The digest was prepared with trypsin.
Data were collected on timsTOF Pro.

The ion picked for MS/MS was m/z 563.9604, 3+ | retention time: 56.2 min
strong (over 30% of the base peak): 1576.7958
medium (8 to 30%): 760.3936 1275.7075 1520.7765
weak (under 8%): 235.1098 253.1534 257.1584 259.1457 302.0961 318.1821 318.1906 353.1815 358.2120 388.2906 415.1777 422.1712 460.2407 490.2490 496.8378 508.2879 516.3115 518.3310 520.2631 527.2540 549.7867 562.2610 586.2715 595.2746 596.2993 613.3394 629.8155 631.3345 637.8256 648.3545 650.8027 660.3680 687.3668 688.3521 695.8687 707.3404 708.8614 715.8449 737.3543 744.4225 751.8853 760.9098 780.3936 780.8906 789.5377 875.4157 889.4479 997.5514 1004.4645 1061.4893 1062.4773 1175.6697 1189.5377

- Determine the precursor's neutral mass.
  Applying (m/z − 1.00728) × 3 yields 1688.859 Da.

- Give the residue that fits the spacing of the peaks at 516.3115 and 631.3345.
  The observed gap, 115.0230, agrees with the residue mass of aspartate (D), 115.0269.

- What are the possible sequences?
  IGEDFIRDLDQLQK, probability 99%

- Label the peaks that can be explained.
  257.16 = y2-H2O, 302.10 = internal GED, 415.18 = b4, 508.29 = y8++, 516.31 = y4, 562.26 = b5, 613.34 = y5-H2O, 631.33 = y5, 687.37 = y11-NH3++, 695.87 = y11++, 744.42 = y6, 751.89 = y12-NH3++, 760.39 = y12++, 780.39 = y13-NH3++, 997.55 = y8-H2O, 1275.71 = y10, 1576.80 = y13

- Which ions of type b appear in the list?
  b4 and b5.

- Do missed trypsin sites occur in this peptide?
  Total missed: 1 (after R7).